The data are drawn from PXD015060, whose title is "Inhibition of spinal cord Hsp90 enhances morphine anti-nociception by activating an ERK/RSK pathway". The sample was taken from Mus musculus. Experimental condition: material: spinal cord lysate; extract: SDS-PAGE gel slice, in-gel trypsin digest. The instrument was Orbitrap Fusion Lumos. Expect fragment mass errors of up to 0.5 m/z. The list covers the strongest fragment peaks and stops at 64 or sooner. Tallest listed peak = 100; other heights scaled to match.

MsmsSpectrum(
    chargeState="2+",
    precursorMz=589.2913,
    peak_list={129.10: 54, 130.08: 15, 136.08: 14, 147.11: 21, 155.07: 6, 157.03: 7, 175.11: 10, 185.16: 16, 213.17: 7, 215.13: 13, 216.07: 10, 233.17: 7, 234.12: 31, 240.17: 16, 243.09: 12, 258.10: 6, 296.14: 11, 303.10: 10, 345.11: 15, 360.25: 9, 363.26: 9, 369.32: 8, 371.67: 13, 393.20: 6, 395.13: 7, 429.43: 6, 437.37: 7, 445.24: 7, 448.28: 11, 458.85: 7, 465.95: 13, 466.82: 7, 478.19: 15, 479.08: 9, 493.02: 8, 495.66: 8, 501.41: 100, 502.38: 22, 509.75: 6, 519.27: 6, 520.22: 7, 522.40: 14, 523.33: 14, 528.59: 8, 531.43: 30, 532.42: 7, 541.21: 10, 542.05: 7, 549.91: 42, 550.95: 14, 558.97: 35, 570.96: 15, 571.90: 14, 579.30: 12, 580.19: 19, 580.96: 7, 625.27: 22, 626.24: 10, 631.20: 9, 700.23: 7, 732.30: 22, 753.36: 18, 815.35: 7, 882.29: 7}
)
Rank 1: (-nh3)-QALEKFDESK [confident, 99%]
Precursor error: +1.5 ppm
Backbone bonds with an ion: 7 of 9
Source protein: Endophilin-A1 (Sh3gl2, Q62420)
Location: 185-194
Precursor neutral mass: 1176.568 Da
Annotation:
129.10	y1-H2O
234.12	y2
625.27	y5
147.11	y1
580.19	precursor-H2O++
753.36	y6
478.19	y4
296.14	b3
626.24	y5 isotope
363.26	y3
700.23	b6
815.35	b7
882.29	y7
155.07	a2